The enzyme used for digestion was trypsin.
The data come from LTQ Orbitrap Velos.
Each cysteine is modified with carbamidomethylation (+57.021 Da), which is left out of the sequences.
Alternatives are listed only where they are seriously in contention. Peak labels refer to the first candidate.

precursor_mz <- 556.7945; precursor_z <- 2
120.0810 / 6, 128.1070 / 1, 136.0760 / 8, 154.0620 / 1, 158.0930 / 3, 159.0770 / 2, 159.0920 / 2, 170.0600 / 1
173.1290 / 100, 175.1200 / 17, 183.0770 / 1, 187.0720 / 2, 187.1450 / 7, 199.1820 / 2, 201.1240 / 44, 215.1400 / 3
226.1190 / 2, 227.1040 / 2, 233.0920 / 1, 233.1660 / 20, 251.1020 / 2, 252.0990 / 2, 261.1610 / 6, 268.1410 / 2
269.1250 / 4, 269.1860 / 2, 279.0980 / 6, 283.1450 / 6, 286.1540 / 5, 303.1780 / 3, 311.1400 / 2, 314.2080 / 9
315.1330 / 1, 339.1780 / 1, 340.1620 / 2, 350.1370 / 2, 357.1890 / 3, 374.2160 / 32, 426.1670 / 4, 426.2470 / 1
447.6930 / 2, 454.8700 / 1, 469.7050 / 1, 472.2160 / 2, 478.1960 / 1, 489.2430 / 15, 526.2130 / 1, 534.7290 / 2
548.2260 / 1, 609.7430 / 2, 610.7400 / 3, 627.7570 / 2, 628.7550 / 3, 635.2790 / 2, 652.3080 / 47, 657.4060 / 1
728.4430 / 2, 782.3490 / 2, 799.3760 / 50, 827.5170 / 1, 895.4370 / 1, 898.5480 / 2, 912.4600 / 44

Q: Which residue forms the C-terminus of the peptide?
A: R (arginine).

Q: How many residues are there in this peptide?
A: The peptide has 9 residues.

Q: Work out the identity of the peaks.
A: Imm-F 120.0810 | Imm-Y 136.0760 | y1-NH3 158.0930 | internal-DA-CO 159.0770 | a2 173.1290 | y1 175.1200 | internal-DA 187.0720 | b2 201.1240 | internal-LF-CO 233.1660 | internal-YD-CO 251.1020 | internal-LF 261.1610 | internal-YD 279.0980 | internal-FY-CO 283.1450 | y2-NH3 286.1540 | y2 303.1780 | internal-FY 311.1400 | b3 314.2080 | internal-DAQ 315.1330 | internal-YDA 350.1370 | y3-NH3 357.1890 | y3 374.2160 | internal-FYD 426.1670 | y4-NH3 472.2160 | internal-YDAQ 478.1960 | y4 489.2430 | y5-NH3 635.2790 | y5 652.3080 | y6-NH3 782.3490 | y6 799.3760 | y7-NH3 895.4370 | y7 912.4600

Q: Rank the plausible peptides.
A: {"SILFYDAQR": "firm"}

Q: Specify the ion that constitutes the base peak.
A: The peak at m/z 173.1290 is a2: the first 2 residues (SI), charge 1+, minus CO.

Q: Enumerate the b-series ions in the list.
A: b2 and b3.